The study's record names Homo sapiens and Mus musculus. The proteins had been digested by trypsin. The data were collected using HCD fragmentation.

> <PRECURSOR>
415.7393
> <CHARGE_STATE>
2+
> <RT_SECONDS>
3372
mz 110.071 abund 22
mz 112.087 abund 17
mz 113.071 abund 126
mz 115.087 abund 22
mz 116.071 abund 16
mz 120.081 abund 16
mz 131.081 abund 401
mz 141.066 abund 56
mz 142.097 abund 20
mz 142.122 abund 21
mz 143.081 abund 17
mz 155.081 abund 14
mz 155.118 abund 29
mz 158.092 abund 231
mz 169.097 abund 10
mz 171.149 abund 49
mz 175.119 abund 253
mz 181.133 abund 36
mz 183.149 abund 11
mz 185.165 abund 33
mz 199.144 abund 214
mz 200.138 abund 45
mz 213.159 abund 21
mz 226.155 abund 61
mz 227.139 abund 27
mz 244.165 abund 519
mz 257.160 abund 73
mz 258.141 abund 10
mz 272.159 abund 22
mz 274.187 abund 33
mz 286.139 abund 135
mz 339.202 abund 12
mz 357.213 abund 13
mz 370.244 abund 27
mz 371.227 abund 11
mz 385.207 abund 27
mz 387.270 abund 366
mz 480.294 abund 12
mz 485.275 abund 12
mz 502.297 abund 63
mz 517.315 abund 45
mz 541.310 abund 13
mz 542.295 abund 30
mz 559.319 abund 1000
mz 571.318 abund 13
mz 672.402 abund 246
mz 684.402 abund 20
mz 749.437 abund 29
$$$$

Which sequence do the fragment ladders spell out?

Precursor: m/z 415.7393; charge: 2+; neutral mass: 829.464 Da.

y fragments, read from the C-terminus, starting with one water and one proton (19.018):
y1 175.119: +156.101 = R
y2 274.187: +99.068 = V
y3 387.270: +113.083 = L/I
y4 502.297: +115.027 = D
y5 559.319: +57.022 = G
y6 672.402: +113.083 = L/I
From the final y ion to the whole peptide (MH+): 158.07 = possibly A + S, or G + T

Reading, N- to C-terminus: {158.07}LGDLVR (unresolved stretches are given as masses). Leu and Ile weigh the same, so both are written L.

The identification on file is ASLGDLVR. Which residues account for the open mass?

- AS: calculated 158.069, observed 158.07
Peptide mass: 829.466 Da (calculated).

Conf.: secure
Peak annotations:
y5+	559.319
a3+	244.165
a2+	131.081
y3+	387.270
y1+	175.119
y6+	672.402
y1-NH3+	158.092
int LGD	286.139
y2-NH3+	257.160
y4+	502.297
b2-H2O+	141.066
y2+	274.187
int LV-CO	185.165
y5-NH3+	542.295
int GDLV	385.207
y3-NH3+	370.244
b3+	272.159
int LV	213.159
R-NH3 immonium	112.087
y5-H2O+	541.310
y4-NH3+	485.275